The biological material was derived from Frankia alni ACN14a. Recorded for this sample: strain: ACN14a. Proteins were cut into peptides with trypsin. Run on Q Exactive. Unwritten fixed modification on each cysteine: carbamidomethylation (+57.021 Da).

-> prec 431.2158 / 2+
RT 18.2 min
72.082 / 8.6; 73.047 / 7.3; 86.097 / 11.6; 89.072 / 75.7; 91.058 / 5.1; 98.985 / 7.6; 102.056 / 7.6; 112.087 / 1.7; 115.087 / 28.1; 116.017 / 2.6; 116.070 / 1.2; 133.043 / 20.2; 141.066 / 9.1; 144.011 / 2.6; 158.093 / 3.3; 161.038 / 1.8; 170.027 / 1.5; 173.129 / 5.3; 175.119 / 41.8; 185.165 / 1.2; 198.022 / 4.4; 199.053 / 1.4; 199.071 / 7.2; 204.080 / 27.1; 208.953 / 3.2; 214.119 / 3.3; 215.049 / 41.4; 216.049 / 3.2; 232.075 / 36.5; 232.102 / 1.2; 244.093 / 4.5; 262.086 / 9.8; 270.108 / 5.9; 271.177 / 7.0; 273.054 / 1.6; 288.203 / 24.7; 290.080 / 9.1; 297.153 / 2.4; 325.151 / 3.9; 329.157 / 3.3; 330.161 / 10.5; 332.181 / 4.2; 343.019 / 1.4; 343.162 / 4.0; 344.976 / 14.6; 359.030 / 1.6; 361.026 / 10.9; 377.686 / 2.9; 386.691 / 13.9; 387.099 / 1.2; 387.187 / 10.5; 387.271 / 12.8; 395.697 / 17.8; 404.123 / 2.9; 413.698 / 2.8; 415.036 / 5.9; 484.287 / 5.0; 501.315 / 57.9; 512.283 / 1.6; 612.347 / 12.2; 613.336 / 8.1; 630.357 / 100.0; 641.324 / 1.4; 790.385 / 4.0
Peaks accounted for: y1 +R at 175.119 | y2 +L at 288.203 | y3 +V at 387.271 | y4 +N at 501.315 | y5 +E at 630.357 | y6 +C at 790.385 | y6^2 at 395.697 | b2 +AC at 232.075 | y1-NH3 at 158.093 | y2-NH3 at 271.177 | y4-NH3 at 484.287 | y5-H2O at 612.347 | y5-NH3 at 613.336 | y6-H2O^2 at 386.691 | y6-NH3^2 at 387.187 | a2 at 204.080 | int NV at 214.119 | int EN at 244.093 | int CE-CO at 262.086 | int CE at 290.080 | int ENV-H2O at 325.151 | int ENV at 343.162 | int CEN at 404.123 | imm(V) at 72.082 | imm(L/I) at 86.097 | imm(E) at 102.056 | imm(R-NH3) at 112.087 | imm(C(cam)) at 133.043
Proposed peptide: ACENVLR 0.99
Chemical formula: C34H60N12O12S | Monoisotopic mass: 860.4174 Da | Backbone bonds with an ion: 6 of 6 | From protein: Geranylgeranyl pyrophosphate synthetase (GGPP synthetase) (GGPPSASE) (Geranylgeranyl diphosphate synthase) (fppS, Q0RQT4) | Protein's organism: Frankia alni | Measured neutral mass: 860.417 Da